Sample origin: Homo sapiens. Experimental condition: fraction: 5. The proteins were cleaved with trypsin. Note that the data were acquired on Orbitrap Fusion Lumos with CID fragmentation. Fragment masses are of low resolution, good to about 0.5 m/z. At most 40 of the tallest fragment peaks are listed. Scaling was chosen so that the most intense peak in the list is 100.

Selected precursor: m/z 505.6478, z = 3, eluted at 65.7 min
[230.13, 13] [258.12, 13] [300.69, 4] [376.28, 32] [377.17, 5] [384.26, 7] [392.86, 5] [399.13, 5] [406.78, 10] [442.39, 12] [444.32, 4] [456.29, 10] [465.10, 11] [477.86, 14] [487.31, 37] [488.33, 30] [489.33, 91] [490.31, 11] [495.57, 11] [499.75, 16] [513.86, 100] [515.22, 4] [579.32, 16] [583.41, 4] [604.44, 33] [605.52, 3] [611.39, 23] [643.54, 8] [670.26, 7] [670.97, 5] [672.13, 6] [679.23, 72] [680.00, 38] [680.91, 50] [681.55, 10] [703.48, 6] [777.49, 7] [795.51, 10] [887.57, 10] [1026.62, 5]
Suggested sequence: [TMT6plex]-ERLPSVDLK[TMT6plex]
Match confidence: near certain
Monoisotopic mass: 1513.9234 Da
Bonds covered: 7 of 8
Taxon: Homo sapiens
Neutral mass: 1513.922 Da
Residues the ladder does not order: P4-S5
Annotation:
[230.13, 13][n/a] [258.12, 13][b2(2+)] [300.69, 4][n/a] [376.28, 32][y1] [377.17, 5][y1+i] [384.26, 7][n/a] [392.86, 5][n/a] [399.13, 5][n/a] [406.78, 10][b5(2+)] [442.39, 12][n/a] [444.32, 4][y6(2+)] [456.29, 10][b6(2+)] [465.10, 11][n/a] [477.86, 14][n/a] [487.31, 37][a2] [488.33, 30][n/a] [489.33, 91][y2] [490.31, 11][y2+i] [495.57, 11][n/a] [499.75, 16][p-18(3+)] [513.86, 100][b7(2+)] [515.22, 4][b2] [579.32, 16][y8(2+)] [583.41, 4][n/a] [604.44, 33][y3] [605.52, 3][y3+i] [611.39, 23][b3-17] [643.54, 8][n/a] [670.26, 7][n/a] [670.97, 5][n/a] [672.13, 6][n/a] [679.23, 72][n/a] [680.00, 38][n/a] [680.91, 50][n/a] [681.55, 10][n/a] [703.48, 6][y4] [777.49, 7][n/a] [795.51, 10][b5-17] [887.57, 10][y6] [1026.62, 5][b7]